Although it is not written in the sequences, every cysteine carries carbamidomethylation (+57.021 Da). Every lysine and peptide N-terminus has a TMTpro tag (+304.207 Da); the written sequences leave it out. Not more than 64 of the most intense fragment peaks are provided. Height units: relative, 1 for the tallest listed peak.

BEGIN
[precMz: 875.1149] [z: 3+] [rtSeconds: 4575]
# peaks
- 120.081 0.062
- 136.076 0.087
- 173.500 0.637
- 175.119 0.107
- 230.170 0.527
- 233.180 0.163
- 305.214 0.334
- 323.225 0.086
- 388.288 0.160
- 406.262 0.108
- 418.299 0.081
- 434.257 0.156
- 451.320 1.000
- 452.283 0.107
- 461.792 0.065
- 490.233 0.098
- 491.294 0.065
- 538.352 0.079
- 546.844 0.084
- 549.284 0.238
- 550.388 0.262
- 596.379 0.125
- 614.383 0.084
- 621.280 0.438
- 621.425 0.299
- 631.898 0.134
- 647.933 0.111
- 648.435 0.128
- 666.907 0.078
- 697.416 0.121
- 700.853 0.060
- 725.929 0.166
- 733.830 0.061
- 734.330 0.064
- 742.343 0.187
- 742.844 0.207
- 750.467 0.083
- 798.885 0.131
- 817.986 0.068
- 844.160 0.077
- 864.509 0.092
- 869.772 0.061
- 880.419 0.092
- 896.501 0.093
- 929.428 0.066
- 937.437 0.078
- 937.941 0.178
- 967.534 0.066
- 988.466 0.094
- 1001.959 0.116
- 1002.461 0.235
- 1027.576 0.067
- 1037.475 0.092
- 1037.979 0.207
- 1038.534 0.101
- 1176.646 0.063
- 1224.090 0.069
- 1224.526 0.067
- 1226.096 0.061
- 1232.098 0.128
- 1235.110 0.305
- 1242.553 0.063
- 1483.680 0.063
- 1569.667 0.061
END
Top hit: EDCNRFDLELYNEAVK
Confidence: almost certain, 99%
Modified residues: only the fixed ones | Calculated mass: 2622.3245 Da | Precursor mass error: -0.6 ppm | Bond coverage: 11 of 15 | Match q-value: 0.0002 | Observed mass: 2622.323 Da | Order taken from the database: C3-R5, F6-D7, L8-E9
Marked peaks:
ion	m/z
y1	451.32
b7^2	621.28
whole tag	305.21
y3	621.43
y2	550.39
b2	549.28
b13^2 M+1	1002.46
b14^2 M+1	1037.98
b9^2 M+1	742.84
b9^2	742.34
b1	434.26
b10^2	798.89
b13^2	1001.96
a1	406.26
b5^2	490.23
y5	864.51
b11^2	880.42
b14^2	1037.48
immonium Y	136.08
y4	750.47
b12^2	937.44
y6	1027.58
b7-NH3	1224.53
b9-NH3^2 M+1	734.33
b9	1483.68
immonium F	120.08
b9-NH3^2	733.83

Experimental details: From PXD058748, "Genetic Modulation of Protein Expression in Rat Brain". Species of origin: Rattus norvegicus. The sample: material: whole brain. Digest: trypsin. Instrument and fragmentation method: Orbitrap Fusion, HCD.